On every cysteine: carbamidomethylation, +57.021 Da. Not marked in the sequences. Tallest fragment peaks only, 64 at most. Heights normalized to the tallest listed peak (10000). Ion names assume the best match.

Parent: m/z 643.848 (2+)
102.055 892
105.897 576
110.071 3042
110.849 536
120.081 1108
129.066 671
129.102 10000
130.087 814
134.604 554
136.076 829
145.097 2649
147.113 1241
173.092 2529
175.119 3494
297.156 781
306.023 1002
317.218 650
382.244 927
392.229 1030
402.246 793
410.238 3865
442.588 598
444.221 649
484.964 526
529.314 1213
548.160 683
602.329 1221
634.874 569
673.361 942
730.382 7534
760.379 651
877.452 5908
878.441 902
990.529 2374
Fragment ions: 102.06 = immonium E; 120.08 = immonium F; 129.07 = internal GA; 175.12 = y1; 297.16 = b3; 382.24 = a4; 392.23 = b4-H2O; 402.25 = y3; 410.24 = b4; 602.33 = y5; 673.36 = y6; 730.38 = y7; 877.45 = y8; 990.53 = y9
Interpretation: (pyro)-QGKLFGAAEVQR [99%]
Elemental formula: C57H91N17O17
Theoretical neutral mass: 1285.6779 Da
Bond coverage: 7 of 11
Protein: Spectrin alpha chain, non-erythrocytic 1 (SPTAN1, Q13813)

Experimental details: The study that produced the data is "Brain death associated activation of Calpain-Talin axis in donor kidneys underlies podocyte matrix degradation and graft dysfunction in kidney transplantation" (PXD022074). The sample was taken from Homo sapiens. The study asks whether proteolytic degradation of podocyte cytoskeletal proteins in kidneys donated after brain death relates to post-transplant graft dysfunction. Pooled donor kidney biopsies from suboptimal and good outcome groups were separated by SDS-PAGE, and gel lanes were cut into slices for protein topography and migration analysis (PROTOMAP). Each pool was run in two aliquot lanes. Recorded for this sample: run type: fraction series; material: kidney cortex biopsy, pooled; fraction: gel slice 04. The digest was prepared with trypsin. For these measurements the instrument was Q Exactive HF.